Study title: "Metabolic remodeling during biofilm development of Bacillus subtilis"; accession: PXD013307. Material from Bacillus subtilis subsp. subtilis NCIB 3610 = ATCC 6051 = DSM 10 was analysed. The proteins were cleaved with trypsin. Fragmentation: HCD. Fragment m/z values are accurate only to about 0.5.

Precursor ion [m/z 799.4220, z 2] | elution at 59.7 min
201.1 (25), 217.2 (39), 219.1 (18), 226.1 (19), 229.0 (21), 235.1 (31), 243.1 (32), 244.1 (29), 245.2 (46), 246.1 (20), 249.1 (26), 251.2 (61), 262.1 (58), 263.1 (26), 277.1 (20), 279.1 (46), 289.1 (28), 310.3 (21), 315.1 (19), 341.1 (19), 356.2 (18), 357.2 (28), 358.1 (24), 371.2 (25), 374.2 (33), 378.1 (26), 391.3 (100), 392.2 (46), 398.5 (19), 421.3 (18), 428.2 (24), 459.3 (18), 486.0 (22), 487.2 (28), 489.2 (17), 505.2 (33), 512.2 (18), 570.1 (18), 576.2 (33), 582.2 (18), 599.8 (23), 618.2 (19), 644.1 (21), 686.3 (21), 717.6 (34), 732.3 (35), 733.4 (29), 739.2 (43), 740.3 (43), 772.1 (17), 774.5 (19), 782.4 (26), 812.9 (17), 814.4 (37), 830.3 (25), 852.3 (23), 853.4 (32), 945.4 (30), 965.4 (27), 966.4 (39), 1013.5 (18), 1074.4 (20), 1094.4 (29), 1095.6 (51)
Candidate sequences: {"FNELEILYANPFK": "near certain, 99%"}
Elemental formula: C77H112N16O21
Error: +6.7 ppm
Intensity explained: 24%
Backbone bonds with an ion: 7 of 12
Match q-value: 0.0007
From protein: Sodium, potassium, lithium and rubidium/H(+) antiporter (nhaK, O32212)
Protein positions: 518-530
Organism: Bacillus subtilis
Precursor neutral mass: 1596.829 Da
Matched peaks: 262.1: b2; 277.1: y2-NH3; 374.2: b3-NH3 or y3-NH3; 391.3: y3 or b3; 486.0: b4-H2O; 487.2: b4-NH3 or y4-H2O; 505.2: y4; 576.2: y5; 739.2: y6; 852.3: y7; 965.4: y8; 1094.4: y9